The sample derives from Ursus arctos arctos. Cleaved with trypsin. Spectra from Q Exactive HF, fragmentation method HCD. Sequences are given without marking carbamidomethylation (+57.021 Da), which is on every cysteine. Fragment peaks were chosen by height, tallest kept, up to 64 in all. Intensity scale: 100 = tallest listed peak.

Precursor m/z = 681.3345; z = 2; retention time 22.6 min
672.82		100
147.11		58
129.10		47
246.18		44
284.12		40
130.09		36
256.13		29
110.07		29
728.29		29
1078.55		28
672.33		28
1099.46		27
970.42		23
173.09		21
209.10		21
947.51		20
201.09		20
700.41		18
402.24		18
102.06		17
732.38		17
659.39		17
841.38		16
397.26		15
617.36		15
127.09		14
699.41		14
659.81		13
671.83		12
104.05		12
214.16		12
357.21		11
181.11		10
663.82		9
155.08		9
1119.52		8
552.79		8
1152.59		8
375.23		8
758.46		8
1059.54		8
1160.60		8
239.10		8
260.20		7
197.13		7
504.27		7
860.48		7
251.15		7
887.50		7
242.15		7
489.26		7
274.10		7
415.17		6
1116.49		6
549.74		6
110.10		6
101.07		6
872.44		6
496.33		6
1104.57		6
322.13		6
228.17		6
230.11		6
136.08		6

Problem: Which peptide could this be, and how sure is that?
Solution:
1. [+26.0157]-QEMSKDLEEVK (90%)

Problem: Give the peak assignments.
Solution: {"precursor-NH3^2": 672.82, "y1": 147.11, "y1-H2O": 129.10, "y2": 246.18, "b2": 284.12, "y1-NH3": 130.09, "a2": 256.13, "b6-NH3": 728.29, "y9": 1078.55, "precursor-H2O^2": 672.33, "b9-NH3": 1099.46, "b8-NH3": 970.42, "y8": 947.51, "Imm-E": 102.06, "y6": 732.38, "b7-NH3": 841.38, "y5": 617.36, "a1": 127.09, "Imm-M": 104.05, "y3-H2O": 357.21, "b1": 155.08, "y3": 375.23, "y4": 504.27, "y7": 860.48, "b3": 415.17, "b9": 1116.49, "b9-H2O^2": 549.74, "Imm-Q": 101.07, "y2-H2O": 228.17}

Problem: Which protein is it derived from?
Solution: Apolipoprotein A-I (APOA1, A0A452S0P0, Ursus americanus), residues 107 to 117; number of other genes with the same peptide: 1.

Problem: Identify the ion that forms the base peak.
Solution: m/z 672.82 corresponds to precursor-NH3^2, i.e. the whole peptide after loss of ammonia.

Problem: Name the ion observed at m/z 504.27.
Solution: The m/z 504.27 peak is y4, meaning the last 4 residues (EEVK), charge 1+.